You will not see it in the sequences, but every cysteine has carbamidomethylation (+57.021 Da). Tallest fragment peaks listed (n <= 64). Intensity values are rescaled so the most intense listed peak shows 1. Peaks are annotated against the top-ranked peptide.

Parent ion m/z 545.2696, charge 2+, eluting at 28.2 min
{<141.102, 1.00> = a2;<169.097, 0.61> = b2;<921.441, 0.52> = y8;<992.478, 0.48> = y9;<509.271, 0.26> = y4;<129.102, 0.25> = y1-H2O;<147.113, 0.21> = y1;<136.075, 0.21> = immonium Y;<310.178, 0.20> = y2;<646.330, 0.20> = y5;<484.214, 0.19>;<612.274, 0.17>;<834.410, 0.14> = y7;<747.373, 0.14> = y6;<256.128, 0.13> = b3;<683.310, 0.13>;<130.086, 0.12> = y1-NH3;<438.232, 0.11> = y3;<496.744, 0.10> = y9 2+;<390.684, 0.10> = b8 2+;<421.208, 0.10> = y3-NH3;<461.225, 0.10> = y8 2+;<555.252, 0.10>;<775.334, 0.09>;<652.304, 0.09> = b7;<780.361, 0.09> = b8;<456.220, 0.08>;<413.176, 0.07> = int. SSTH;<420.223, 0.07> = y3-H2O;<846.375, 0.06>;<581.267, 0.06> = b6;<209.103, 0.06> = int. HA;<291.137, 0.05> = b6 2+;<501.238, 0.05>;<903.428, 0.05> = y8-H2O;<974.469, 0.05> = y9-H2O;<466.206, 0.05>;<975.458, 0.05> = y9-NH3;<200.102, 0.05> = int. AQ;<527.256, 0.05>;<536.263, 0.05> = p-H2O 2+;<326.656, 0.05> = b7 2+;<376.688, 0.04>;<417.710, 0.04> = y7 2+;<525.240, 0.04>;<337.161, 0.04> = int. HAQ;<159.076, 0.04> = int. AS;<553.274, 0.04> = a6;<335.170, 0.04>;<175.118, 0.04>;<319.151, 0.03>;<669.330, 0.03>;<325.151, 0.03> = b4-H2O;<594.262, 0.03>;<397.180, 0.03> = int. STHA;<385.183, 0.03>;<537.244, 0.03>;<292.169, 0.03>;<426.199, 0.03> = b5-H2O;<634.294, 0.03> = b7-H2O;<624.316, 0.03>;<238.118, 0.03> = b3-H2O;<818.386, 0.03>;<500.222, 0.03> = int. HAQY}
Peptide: PASSTHAQYK (prob. 0.99)
Modified residues: none
Calculated mass: 1088.5251 Da
Mass error: -0.4 ppm
Bonds covered: 9 of 9
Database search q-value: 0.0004
Protein match: Aminotransferase (DegT/DnrJ/EryC1/StrS-family) (Rmet_2724, Q1LJS9)
Protein positions: 287-296
Measured neutral mass: 1088.525 Da
Cleavage: one end was not made by the enzyme

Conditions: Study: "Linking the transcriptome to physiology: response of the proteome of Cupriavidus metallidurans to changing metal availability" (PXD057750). The sample material stems from Cupriavidus metallidurans CH34. The enzyme used for digestion was trypsin. Instrument: Orbitrap Exploris 480 (fragmentation by HCD).